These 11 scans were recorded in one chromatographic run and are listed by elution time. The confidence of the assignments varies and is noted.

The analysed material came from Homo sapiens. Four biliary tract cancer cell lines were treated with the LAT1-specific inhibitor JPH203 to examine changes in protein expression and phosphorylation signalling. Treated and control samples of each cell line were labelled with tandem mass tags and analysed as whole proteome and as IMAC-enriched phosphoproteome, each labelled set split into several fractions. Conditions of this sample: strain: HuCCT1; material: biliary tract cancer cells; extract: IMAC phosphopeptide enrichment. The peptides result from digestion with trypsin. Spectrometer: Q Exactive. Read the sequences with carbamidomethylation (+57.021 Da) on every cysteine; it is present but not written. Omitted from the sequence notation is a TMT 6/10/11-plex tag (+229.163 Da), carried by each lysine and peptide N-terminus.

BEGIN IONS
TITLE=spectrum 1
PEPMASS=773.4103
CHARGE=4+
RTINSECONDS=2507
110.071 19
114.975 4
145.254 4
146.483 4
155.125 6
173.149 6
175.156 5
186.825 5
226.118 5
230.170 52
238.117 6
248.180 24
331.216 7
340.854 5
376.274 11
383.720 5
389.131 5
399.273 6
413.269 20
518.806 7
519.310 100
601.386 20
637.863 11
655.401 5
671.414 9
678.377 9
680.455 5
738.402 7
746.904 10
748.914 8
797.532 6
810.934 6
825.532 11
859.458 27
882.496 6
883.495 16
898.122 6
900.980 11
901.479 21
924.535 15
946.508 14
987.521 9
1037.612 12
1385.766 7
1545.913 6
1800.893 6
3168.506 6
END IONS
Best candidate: THKPDPGT[+79.9663]PQHTSSRPPEPQK at M+1
Confidence in the match: confident, 99%
Lower-ranked matches: none found
Protein match: Tight junction protein 2 (TJP2, Q9UDY2)
Labelled peaks: 110.07 (H immonium), 226.12 (internal PQ), 230.17 (tag ion), 331.22 (b1), 376.27 (y1), 413.27 (b3^2), 519.31 (b5^2), 601.39 (y3), 637.86 (b8-H3PO4^2), 678.38 (y10^2), 746.90 (y11^2), 797.53 (a3), 810.93 (y12^2), 825.53 (b3), 859.46 (y13^2), 900.98 (y14-H3PO4^2), 901.48 (y14-H3PO4^2+i), 924.54 (y6), 1037.61 (b5)

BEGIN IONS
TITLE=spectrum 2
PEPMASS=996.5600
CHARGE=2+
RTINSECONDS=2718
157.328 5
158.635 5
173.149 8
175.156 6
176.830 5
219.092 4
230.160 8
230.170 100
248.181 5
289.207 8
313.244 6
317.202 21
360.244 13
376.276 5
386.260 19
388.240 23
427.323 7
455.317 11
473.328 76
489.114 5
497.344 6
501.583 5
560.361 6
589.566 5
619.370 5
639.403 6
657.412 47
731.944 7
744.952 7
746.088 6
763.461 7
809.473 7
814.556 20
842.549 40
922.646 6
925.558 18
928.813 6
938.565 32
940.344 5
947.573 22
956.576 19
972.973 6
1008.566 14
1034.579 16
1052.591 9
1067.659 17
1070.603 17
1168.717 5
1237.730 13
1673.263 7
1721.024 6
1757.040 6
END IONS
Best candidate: SAPKPQTS[+79.9663]PSPK
Confidence in the match: confident, 99%
Lower-ranked matches: none found
Mass error: -0.3 ppm | Protein match: Adenylyl cyclase-associated protein 1 (CAP1, Q01518)
Labelled peaks: 230.17 (tag ion), 289.21 (a1), 317.20 (b1), 360.24 (a2), 376.28 (y1), 388.24 (b2), 455.32 (y2-H2O), 473.33 (y2), 560.36 (y3), 619.37 (b8-H3PO4^2), 639.40 (y4-H2O), 657.41 (y4), 814.56 (a4), 842.55 (b4), 947.57 (parent-H3PO4^2), 1052.59 (y8-H3PO4), 1067.66 (b6), 1168.72 (b7), 1237.73 (b8-H3PO4)

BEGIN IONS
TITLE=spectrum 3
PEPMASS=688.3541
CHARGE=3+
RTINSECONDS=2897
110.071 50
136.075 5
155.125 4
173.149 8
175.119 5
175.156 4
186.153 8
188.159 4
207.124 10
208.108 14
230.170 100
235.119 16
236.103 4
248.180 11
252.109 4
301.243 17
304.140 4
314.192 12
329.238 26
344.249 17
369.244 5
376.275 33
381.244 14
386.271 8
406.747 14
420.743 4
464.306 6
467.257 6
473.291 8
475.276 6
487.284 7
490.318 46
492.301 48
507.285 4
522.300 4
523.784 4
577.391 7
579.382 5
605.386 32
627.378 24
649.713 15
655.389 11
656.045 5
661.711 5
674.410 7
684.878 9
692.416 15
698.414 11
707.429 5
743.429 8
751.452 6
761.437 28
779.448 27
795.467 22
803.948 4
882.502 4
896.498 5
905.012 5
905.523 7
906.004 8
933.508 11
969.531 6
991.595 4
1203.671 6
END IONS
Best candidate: VYISSPHS[+79.9663]SPAHNK at M+1
Confidence in the match: tentative, 50%
Lower-ranked matches: VYISS[+79.9663]PHSSPAHNK at M+1, tentative, 40%
Protein match: WD repeat-containing protein 11 (WDR11, Q9BZH6)
Labelled peaks under the best match: 110.07 (H immonium), 136.08 (Y immonium), 207.12 (internal PH-CO), 230.17 (tag ion), 235.12 (internal PH), 252.11 (internal HN), 301.24 (a1), 314.19 (y3^2), 329.24 (b1), 376.28 (y1), 464.31 (a2), 473.29 (y2-NH3), 490.32 (y2), 492.30 (b2), 507.29 (b7^2), 577.39 (a3), 605.39 (b3), 627.38 (y3), 674.41 (b4-H2O), 692.42 (b4), 698.41 (y4), 751.45 (a5), 761.44 (b5-H2O), 779.45 (b5), 795.47 (y5), 882.50 (y6)

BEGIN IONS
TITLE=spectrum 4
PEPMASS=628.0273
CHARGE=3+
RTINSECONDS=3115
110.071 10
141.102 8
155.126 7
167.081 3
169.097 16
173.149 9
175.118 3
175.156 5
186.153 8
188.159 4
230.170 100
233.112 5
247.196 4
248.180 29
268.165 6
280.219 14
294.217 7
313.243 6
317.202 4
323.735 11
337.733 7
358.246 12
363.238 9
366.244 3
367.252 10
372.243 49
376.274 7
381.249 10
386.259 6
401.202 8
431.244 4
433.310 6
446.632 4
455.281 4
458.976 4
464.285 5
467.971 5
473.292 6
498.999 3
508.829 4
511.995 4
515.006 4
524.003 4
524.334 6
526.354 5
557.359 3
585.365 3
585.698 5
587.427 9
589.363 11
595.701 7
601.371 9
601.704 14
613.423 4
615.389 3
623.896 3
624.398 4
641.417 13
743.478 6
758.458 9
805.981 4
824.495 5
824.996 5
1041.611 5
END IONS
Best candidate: KSS[+79.9663]PSVKPAVD
Confidence in the match: confident, 98%
Lower-ranked matches: none found
Mass error: +1.0 ppm | Protein match: Anamorsin (CIAPIN1, Q6FI81)
Labelled peaks: 230.17 (tag ion), 233.11 (y2), 294.22 (b1^2), 337.73 (b2^2), 372.24 (b3-H3PO4^2), 401.20 (y4), 464.29 (b5-H3PO4^2), 587.43 (b1), 743.48 (b3-H3PO4), 758.46 (y5), 1041.61 (y8)

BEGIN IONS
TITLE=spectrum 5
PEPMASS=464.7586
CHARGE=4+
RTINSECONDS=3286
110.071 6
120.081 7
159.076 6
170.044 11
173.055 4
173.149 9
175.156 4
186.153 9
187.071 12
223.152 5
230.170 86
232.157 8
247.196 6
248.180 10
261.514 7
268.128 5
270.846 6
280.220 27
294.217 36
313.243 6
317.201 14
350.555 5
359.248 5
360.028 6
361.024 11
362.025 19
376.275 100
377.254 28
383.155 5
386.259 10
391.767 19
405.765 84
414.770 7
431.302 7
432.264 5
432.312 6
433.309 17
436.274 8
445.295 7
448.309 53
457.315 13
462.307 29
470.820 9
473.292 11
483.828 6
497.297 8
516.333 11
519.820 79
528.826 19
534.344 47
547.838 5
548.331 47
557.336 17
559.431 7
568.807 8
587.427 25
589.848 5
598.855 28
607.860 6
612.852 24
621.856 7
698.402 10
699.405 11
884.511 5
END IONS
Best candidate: KPS[+79.9663]GLN[+0.9840]GEASK
Confidence in the match: fairly confident, 90%
Lower-ranked matches: none found
Mass error: -0.4 ppm | Protein match: CD44 antigen (CD44, P16070)
Labelled peaks: 159.08 (internal AS), 173.06 (internal N[+0.9840]G), 187.07 (internal GE), 223.15 (y2-H2O^2), 230.17 (tag ion), 232.16 (y2^2), 294.22 (b1^2), 359.25 (y1-NH3), 376.28 (y1), 377.25 (b3-H3PO4^2), 405.77 (b4-H3PO4^2), 445.30 (y2-H2O), 462.31 (b5-H3PO4^2), 516.33 (y3-H2O), 519.82 (b6-H3PO4^2), 534.34 (y3), 548.33 (b7-H3PO4^2), 559.43 (a1), 568.81 (b6^2), 587.43 (b1), 612.85 (b8-H3PO4^2)

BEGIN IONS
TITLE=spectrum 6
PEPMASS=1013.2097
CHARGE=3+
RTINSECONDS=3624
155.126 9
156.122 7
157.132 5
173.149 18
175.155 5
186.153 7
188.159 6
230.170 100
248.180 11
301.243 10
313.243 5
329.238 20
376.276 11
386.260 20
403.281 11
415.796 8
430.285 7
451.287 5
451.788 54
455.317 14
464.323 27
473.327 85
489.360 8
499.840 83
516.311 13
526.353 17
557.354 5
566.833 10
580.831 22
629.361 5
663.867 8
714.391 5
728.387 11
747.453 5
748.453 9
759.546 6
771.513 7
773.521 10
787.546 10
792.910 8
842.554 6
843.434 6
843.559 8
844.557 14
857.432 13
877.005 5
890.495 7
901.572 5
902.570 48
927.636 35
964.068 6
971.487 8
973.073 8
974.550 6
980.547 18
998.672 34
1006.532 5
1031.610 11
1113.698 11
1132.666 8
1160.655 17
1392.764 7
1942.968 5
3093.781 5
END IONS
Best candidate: VTKN[+0.9840]EEPS[+79.9663]EEEIDAPKPK
Confidence in the match: fairly confident, 90%
Lower-ranked matches: none found
Mass error: -0.2 ppm | Protein match: Nucleolar RNA helicase 2 (DDX21, Q9NR30)
Labelled peaks: 230.17 (tag ion), 301.24 (a1), 329.24 (b1), 376.28 (y1), 415.80 (y3^2), 430.29 (b2), 451.79 (b4^2), 455.32 (y2-H2O), 464.32 (y4^2), 473.33 (y2), 499.84 (y5^2), 516.31 (b5^2), 526.35 (internal APK), 557.35 (y6^2), 580.83 (b6^2), 629.36 (b7^2), 663.87 (b8-H3PO4^2), 728.39 (b9-H3PO4^2), 759.55 (a3), 787.55 (b3), 792.91 (b10-H3PO4^2), 857.43 (b11-H3PO4^2), 890.50 (y12-H3PO4^2), 902.57 (b4), 927.64 (y4), 971.49 (b13-H3PO4^2), 980.55 (parent-H3PO4^3), 998.67 (y5), 1031.61 (b5), 1113.70 (y6), 1132.67 (a6), 1160.66 (b6)

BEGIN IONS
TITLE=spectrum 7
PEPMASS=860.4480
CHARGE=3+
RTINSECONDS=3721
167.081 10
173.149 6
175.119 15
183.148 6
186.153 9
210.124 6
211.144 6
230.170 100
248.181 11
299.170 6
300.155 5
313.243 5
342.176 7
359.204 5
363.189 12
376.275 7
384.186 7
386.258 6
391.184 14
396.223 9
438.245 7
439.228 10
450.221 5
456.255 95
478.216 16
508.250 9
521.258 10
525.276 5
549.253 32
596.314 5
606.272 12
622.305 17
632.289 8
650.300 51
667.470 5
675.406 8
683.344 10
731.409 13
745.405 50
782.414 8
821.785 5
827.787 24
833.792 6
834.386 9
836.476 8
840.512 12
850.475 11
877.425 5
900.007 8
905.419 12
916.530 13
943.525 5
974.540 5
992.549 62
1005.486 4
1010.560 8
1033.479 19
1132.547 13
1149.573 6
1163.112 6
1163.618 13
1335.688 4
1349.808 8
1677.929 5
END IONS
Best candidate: CSATPSAQVKPIVSAS[+79.9663]PPSR at M+1
Confidence in the match: leaning, 80%
Lower-ranked matches: another sequence or form, doubtful, 20%
Labelled peaks: 175.12 (y1), 230.17 (tag ion), 299.17 (internal AQV), 342.18 (y3-NH3), 359.20 (y3), 384.19 (internal PSAQ), 438.25 (y4-H2O), 439.23 (y4-NH3), 456.26 (y4), 525.28 (y5-H3PO4), 596.31 (y6-H3PO4), 667.47 (internal VKPI), 675.41 (y11-H3PO4^2), 683.34 (y7-H3PO4), 782.41 (y8-H3PO4), 840.51 (internal PSAQVK), 916.53 (y16-H3PO4^2), 992.55 (y10-H3PO4), 1349.81 (y11-H3PO4)

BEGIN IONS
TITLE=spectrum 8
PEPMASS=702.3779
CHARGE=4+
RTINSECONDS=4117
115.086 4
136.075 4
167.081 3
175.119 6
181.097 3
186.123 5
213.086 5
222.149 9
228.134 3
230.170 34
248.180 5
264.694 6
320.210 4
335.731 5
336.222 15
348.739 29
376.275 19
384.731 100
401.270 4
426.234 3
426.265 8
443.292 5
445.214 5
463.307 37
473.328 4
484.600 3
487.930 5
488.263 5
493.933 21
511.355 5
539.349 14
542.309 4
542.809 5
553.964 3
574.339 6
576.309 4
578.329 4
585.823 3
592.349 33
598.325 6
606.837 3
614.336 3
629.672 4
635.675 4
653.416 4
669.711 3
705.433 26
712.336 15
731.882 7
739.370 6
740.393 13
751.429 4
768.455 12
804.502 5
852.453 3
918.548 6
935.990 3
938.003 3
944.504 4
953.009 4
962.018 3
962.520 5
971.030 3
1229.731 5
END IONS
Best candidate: GRLPN[+0.9840]NSSRPSTPT[+79.9663]INVLESK
Confidence in the match: fairly confident, 90%
Lower-ranked matches: none found
Mass error: +1.2 ppm | Protein match: Histone-lysine N-methyltransferase EZH2 (EZH2, Q15910)
Labelled peaks: 213.09 (internal PN[+0.9840]), 222.15 (b2^2), 228.13 (internal IN), 230.17 (tag ion), 376.28 (y1), 384.73 (b5^2), 426.27 (b2-NH3), 443.29 (b2), 445.21 (internal NSSR), 463.31 (y2), 539.35 (b3-NH3), 574.34 (y3-H2O), 592.35 (y3), 598.33 (b9-NH3^2), 606.84 (b9^2), 705.43 (y4), 740.39 (b12-H2O^2), 751.43 (b5-NH3), 768.46 (b5), 804.50 (y5), 918.55 (y6), 953.01 (b16-H3PO4^2), 971.03 (y16-H3PO4^2)

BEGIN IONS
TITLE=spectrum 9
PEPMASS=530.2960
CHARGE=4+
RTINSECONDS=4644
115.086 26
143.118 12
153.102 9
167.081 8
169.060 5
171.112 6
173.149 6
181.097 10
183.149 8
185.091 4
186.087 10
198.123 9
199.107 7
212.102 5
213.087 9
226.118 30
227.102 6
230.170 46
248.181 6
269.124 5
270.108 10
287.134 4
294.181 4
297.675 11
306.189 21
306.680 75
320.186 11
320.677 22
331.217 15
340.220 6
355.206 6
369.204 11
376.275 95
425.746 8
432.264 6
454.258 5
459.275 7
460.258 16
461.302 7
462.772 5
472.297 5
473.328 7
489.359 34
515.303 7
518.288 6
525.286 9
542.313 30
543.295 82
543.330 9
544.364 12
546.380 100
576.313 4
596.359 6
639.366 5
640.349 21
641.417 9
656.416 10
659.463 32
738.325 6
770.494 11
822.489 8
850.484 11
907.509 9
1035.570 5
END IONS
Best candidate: TQTPPLGQT[+79.9663]PQLGLK at M+1
Confidence in the match: tentative, 55%
Lower-ranked matches: TQT[+79.9663]PPLGQTPQLGLK at M+1, doubtful, 15%; TQTPPLGQ[+0.9840]T[+79.9663]PQLGLK, doubtful, 10%; TQ[+0.9840]TPPLGQT[+79.9663]PQLGLK, doubtful, 5%; another sequence or form, doubtful, 15%
Protein match: Eukaryotic translation initiation factor 4 gamma 2 (EIF4G2, P78344)
Labelled peaks under the best match: 143.12 (internal LG-CO), 171.11 (internal LG), 181.10 (internal TP-H2O), 186.09 (internal GQ), 198.12 (internal PQ-CO), 199.11 (internal TP), 226.12 (internal PQ), 230.17 (tag ion), 331.22 (b1), 376.28 (y1), 459.28 (b2), 489.36 (y2), 542.31 (b3-H2O), 543.30 (b3-NH3), 546.38 (y3), 639.37 (b4-H2O), 640.35 (b4-NH3), 659.46 (y4), 770.49 (y5-NH3), 850.48 (b6-NH3), 907.51 (b7-NH3), 1035.57 (b8-NH3)

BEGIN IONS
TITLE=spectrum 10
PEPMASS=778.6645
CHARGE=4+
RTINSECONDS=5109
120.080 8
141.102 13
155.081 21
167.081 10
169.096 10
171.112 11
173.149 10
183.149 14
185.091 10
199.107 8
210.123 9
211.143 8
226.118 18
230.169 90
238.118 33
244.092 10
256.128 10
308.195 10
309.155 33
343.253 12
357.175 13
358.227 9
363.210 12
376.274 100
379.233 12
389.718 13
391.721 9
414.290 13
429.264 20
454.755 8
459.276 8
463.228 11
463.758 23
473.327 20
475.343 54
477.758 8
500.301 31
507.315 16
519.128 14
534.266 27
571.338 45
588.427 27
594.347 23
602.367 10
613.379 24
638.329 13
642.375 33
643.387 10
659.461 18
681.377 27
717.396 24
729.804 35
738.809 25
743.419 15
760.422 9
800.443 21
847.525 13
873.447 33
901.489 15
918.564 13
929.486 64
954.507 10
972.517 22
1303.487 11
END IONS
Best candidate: GAAAAATGQ[+0.9840]PGT[+79.9663]APAGTPGAPPLAGMAIVK
Confidence in the match: leaning, 80%
Lower-ranked matches: GAAAAATGQPGTAPAGT[+79.9663]PGAPPLAGMAIVK at M+1, doubtful, 5%; another sequence or form, doubtful, 15%
Protein match: Transcription intermediary factor 1-beta (TRIM28, Q13263)
Labelled peaks under the best match: 226.12 (internal PAG), 230.17 (tag ion), 238.12 (internal GTP-H2O), 256.13 (internal GTP), 308.20 (internal PPL), 358.23 (b2), 376.27 (y1), 379.23 (internal APPL), 429.26 (b3), 475.34 (y2), 500.30 (b4), 571.34 (b5), 588.43 (y3), 613.38 (y10^2), 642.38 (b6), 659.46 (y4), 743.42 (b7), 800.44 (b8), 847.53 (y6), 901.49 (a9), 918.56 (y7), 929.49 (b9)

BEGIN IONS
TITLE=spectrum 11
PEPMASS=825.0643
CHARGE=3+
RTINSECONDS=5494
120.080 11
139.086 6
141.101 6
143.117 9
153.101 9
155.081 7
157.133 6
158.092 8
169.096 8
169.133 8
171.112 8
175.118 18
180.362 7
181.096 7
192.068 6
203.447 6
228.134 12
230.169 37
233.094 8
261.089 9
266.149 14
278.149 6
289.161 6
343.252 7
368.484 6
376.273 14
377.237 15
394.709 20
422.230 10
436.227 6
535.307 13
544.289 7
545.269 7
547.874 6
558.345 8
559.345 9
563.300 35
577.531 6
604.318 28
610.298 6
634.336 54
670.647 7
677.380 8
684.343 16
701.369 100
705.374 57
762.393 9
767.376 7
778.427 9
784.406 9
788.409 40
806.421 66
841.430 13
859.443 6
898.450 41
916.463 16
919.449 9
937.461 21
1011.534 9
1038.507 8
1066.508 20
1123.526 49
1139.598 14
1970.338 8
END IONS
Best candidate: FGQ[+0.9840]AAT[+79.9663]MEGIGAIGGTPPAFNR
Confidence in the match: fairly confident, 90%
Lower-ranked matches: none found
Mass error: -0.0 ppm | Protein match: Non-POU domain-containing octamer-binding protein (NONO, Q15233)
Labelled peaks: 120.08 (F immonium), 141.10 (internal PA-CO), 143.12 (internal GI-CO), 158.09 (y1-NH3), 169.10 (internal PA), 171.11 (internal GI), 175.12 (y1), 228.13 (internal GIG), 230.17 (tag ion), 233.09 (internal ME-CO), 261.09 (internal ME), 266.15 (internal PPA), 289.16 (y2), 377.24 (b1), 436.23 (y3), 535.31 (a3), 563.30 (b3), 604.32 (y5), 634.34 (b4), 677.38 (a5), 684.34 (y6-NH3), 701.37 (y6), 705.37 (b5), 784.41 (y7-H2O), 788.41 (b6-H3PO4), 841.43 (y8-H2O), 859.44 (y8), 898.45 (y9-H2O), 916.46 (y9), 919.45 (b7-H3PO4), 1011.53 (y10-H2O), 1139.60 (y12-H2O)